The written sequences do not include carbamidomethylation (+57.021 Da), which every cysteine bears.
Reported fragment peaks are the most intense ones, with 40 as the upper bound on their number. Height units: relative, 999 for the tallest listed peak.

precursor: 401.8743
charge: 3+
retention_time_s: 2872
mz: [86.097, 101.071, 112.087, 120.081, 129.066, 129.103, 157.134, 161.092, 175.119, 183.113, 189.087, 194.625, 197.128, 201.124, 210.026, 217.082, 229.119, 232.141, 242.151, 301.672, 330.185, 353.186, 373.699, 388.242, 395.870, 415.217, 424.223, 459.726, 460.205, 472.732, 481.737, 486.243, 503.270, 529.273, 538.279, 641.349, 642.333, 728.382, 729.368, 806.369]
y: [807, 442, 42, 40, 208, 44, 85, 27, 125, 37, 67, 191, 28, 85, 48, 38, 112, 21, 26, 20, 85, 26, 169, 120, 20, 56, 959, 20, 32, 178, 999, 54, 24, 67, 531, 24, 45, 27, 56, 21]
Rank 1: GALDTSGVDGRR, 99%
Calculated monoisotopic mass: 1202.6004 Da; Precursor error: +0.6 ppm; Matched intensity: 93%; Backbone bonds with an ion: 9 of 11; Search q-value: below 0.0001; Source protein: Small ribosomal subunit protein uS12 (rpsL, P0A0G7); Location: 113-124; Organism: Staphylococcus aureus; Neutral mass: 1202.601 Da; Residues whose order the peaks leave open: G1-A2, G10-R11
Annotated peaks:
  86.097 immonium L/I
  101.071 a2
  112.087 immonium R-NH3
  129.066 b2
  161.092 int TS-CO
  175.119 y1
  189.087 int TS
  194.625 y3++
  201.124 int LD-CO
  217.082 int DT
  229.119 int LD
  242.151 b3
  301.672 y5++
  330.185 y6++
  373.699 y7++
  388.242 y3
  395.870 precursor-H2O+++
  415.217 y8-H2O++
  424.223 y8++
  472.732 y9-H2O++
  481.737 y9++
  486.243 y4-NH3
  503.270 y4
  529.273 y10-H2O++
  538.279 y10++
  641.349 y6-H2O
  642.333 y6-NH3
  728.382 y7-H2O
  729.368 y7-NH3

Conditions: Material from Staphylococcus aureus was analysed. Digestion enzyme: trypsin.